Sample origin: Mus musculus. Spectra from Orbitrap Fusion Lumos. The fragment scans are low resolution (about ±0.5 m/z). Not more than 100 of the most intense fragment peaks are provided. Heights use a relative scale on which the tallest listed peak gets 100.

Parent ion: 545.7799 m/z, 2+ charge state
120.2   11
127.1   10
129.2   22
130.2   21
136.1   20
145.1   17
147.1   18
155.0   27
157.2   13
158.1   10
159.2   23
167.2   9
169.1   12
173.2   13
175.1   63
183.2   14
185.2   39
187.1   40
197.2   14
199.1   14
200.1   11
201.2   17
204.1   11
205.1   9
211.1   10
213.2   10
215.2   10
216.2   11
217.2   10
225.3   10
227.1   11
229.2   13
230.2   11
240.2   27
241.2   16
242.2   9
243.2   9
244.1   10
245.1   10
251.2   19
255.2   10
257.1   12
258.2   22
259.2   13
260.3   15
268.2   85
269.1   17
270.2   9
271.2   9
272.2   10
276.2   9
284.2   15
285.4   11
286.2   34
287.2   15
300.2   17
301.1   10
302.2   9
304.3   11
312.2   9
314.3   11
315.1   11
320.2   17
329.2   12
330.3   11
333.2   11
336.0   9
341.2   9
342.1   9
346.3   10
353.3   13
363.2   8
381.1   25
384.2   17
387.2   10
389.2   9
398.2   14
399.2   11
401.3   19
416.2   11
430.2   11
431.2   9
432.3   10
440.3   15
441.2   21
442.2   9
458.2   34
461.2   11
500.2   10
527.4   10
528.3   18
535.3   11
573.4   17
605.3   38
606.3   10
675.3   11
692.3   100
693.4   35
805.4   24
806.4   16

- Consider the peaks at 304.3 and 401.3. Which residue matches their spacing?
  For a gap of 97.0, the match is proline (P), with residue mass 97.1.

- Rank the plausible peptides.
  [Acetyl]-AATLSFGPER (prob. 99%)

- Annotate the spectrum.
  y1 175.1
y2 304.3
y3 401.3
y4 458.2
y5 605.3
y6 692.3
y7 805.4
b2 185.2
b3 286.2
b4 399.2
y3-NH3 384.2
y4-H2O 440.3
y4-NH3 441.2
b3-H2O 268.2
a3 258.2
a2 or y1-H2O 157.2
y5 isotope 606.3
y6 isotope 693.4

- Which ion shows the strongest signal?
  m/z 692.3: y6, the last 6 residues (SFGPER), charge 1+.

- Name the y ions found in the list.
  y1, y2, y3, y4, y5, y6 and y7.